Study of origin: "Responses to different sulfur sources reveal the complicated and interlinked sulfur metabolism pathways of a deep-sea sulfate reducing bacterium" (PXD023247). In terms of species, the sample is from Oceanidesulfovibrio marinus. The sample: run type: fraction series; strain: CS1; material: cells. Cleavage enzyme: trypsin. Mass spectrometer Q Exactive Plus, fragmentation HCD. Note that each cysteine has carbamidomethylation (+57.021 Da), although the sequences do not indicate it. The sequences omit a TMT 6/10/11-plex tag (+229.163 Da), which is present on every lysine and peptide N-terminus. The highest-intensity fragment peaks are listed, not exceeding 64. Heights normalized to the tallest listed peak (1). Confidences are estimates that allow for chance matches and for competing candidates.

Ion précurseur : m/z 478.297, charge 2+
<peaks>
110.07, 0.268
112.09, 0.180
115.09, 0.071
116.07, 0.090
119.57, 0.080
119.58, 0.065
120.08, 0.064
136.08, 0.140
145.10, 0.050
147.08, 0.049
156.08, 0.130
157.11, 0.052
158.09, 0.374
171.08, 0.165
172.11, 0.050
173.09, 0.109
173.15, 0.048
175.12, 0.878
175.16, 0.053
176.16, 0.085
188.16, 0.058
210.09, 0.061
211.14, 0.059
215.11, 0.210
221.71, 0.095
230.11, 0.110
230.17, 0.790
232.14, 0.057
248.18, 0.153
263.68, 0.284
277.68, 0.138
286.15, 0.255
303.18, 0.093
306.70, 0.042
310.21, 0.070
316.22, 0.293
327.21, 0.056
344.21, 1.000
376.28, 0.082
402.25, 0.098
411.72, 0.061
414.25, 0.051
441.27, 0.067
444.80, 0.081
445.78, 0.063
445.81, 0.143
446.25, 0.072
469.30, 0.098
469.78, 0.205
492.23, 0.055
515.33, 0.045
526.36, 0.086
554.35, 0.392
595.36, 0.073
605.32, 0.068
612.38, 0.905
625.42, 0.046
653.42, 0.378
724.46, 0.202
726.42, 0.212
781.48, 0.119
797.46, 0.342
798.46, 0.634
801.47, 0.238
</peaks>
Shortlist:
* NPIVAGR, probability 99%
Calculated mass: 954.5814 Da; Matched intensity: 61%; Backbone bonds with an ion: 6 of 6; Protein: MEMO1 family protein DQK91_09800 (amrB, A0A6P1ZI51); Taxon: Oceanidesulfovibrio marinus; Order not fixed by the main ion series: none
Explained peaks: 112.09: immonium R-NH3; 157.11: y1-H2O+; 158.09: y1-NH3+; 175.12: y1+; 211.14: PI internal; 215.11: y2-NH3+; 230.17: whole tag; 232.14: y2+; 286.15: y3-NH3+; 303.18: y3+; 306.70: y6++; 310.21: PIV internal; 316.22: a1+; 344.21: b1+; 402.25: y4+; 441.27: b2+; 469.30: p-H2O++; 469.78: p-NH3++; 515.33: y5+; 526.36: a3+; 554.35: b3+; 595.36: y6-NH3+; 612.38: y6+; 625.42: a4+; 653.42: b4+; 724.46: b5+; 781.48: b6+